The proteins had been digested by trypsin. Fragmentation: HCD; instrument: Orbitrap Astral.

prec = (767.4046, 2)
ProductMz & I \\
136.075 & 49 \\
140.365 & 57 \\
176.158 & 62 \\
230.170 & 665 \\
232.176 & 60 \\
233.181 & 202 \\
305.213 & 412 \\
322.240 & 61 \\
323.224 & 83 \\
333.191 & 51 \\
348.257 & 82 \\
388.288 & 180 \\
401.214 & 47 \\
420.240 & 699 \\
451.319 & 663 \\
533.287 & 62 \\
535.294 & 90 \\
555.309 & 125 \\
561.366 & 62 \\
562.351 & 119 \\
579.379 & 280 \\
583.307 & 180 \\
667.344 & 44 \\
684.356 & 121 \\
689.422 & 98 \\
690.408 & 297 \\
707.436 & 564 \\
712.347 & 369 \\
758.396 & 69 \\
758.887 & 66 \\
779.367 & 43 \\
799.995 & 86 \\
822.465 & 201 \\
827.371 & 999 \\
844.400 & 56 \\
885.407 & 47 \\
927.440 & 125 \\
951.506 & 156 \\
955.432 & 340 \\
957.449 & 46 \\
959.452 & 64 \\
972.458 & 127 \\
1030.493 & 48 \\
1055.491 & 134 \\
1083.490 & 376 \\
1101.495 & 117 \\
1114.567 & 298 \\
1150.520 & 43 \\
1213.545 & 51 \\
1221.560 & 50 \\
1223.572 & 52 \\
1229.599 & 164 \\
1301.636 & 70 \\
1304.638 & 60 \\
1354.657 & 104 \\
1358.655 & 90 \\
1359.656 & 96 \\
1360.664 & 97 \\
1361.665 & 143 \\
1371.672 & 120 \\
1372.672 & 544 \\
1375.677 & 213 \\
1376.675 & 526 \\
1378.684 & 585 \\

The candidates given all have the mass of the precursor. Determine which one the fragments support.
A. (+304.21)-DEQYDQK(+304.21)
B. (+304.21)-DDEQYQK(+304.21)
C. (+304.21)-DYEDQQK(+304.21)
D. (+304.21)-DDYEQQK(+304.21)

Answer: C
Series b and y, matched ions: 6 for A, 6 for B, 12 for C and 8 for D.

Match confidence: very strong, 99%
Labelled peaks: y1+ 451.319; y2+ 579.379; y3+ 707.436; y4+ 822.465; y5+ 951.506; y6+ 1114.567; b1+ 420.240; b2+ 583.307; b3+ 712.347; b4+ 827.371; b5+ 955.432; b6+ 1083.490; y2-H2O+ 561.366; y2-NH3+ 562.351; y3-H2O+ 689.422; y3-NH3+ 690.408; a2+ 555.309; a3+ 684.356; a5+ 927.440; a6+ 1055.491; prec-H2O++ 758.396; prec-NH3++ 758.887; Y immonium 136.075; intact tag 305.213